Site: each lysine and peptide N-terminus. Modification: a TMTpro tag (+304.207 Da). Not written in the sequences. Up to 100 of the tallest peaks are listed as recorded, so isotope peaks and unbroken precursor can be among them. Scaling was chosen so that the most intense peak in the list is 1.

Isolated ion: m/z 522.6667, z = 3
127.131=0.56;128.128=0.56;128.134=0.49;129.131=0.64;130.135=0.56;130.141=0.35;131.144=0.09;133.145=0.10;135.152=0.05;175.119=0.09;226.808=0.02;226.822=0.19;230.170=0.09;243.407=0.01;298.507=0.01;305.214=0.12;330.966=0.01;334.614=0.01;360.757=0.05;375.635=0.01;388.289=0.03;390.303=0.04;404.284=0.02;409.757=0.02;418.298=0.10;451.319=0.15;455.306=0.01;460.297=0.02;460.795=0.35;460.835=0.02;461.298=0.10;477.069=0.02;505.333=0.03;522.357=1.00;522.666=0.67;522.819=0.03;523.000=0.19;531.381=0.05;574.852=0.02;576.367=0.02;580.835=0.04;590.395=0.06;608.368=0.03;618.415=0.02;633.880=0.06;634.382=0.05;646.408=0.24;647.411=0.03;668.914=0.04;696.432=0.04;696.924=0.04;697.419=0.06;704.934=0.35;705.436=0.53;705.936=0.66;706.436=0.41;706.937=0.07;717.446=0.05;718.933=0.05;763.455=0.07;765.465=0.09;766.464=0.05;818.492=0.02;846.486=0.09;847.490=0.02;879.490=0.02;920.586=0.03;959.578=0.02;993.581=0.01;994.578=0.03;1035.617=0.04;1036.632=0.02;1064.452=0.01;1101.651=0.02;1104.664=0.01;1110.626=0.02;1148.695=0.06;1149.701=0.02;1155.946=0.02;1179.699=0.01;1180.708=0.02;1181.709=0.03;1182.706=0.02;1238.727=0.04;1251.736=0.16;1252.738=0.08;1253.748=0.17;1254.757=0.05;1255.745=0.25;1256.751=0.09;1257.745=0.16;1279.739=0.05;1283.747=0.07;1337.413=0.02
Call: ILDAEIKR
Assignment confidence: high
Competing matches: ILDAELKR, very low
I/L variants: identical fragment masses.
Calculated mass: 1564.9798 Da
Precursor error: -1.0 ppm
Explained intensity: 50%
Bond coverage: 7 of 7
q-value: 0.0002
Order not shown by the fragments: none
Peak labels (best match): 127.131 -> tag reporter | 128.128 -> tag reporter | 128.134 -> tag reporter | 129.131 -> tag reporter | 130.135 -> tag reporter | 130.141 -> tag reporter | 131.144 -> tag reporter | 133.145 -> tag reporter | 135.152 -> tag reporter | 175.119 -> y1 | 305.214 -> cleaved tag | 360.757 -> y3++ | 390.303 -> a1 | 418.298 -> b1 | 460.795 -> y5++ | 461.298 -> y5++ iso1 | 522.666 -> parent+++ | 523.000 -> parent+++ iso1 | 531.381 -> b2 | 574.852 -> y7++ | 590.395 -> y2-NH3 | 618.415 -> a3 | 646.408 -> b3 | 647.411 -> b3 iso1 | 717.446 -> b4 | 818.492 -> a5 | 846.486 -> b5 | 847.490 -> b5 iso1 | 920.586 -> y5 | 959.578 -> b6 | 1035.617 -> y6 | 1148.695 -> y7 | 1149.701 -> y7 iso1

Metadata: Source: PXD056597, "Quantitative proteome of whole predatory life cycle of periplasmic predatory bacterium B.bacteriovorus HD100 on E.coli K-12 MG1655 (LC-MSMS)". The sample comes from Bdellovibrio bacteriovorus HD100. Sample details: strain: HD100 and K-12 MG1655; material: cell pellet; genotype: wild type; medium: Ca/HEPES buffer. Cleavage enzyme: trypsin. The instrument in this experiment was Orbitrap Fusion Lumos.